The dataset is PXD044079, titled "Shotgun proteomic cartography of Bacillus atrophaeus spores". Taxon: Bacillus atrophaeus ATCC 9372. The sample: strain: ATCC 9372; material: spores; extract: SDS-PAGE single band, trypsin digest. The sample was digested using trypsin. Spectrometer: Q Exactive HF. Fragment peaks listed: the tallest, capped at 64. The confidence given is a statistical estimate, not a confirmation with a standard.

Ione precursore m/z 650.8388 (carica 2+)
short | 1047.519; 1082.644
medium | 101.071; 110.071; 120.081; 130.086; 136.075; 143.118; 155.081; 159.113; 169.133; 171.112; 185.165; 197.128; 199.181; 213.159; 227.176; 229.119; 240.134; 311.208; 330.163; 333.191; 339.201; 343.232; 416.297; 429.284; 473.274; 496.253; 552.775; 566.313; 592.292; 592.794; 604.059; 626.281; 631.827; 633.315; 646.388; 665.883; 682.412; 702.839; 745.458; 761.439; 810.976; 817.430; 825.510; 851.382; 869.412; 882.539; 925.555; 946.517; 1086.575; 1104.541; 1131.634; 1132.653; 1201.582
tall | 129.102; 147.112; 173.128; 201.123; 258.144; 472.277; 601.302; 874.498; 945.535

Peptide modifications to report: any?
No.

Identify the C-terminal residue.
Lysine, K.

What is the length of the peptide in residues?
Its length is 11 residues.

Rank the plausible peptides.
#1 VPGTEALHYWK (prob. 99%)

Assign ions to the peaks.
imm H (110.07) | y1-H2O (129.10) | y1-NH3 (130.09) | imm Y (136.08) | y1 (147.11) | a2 (169.13) | b2 (197.13) | y2 (333.19) | y3 (496.25) | y9++ (552.78) | y10-H2O++ (592.29) | y10-NH3++ (592.79) | y10++ (601.30) | y4 (633.32) | y6 (817.43) | y8 (1047.52) | y9 (1104.54)
Apparently also in the isolation window: GLSVAEVTELRK, charge 2, m/z 651.38; its peaks: b2 (171.11) | b3 (258.14) | y3 (416.30) | y5 (646.39) | y6 (745.46) | y7 (874.50) | y8 (945.54) | y10 (1131.63)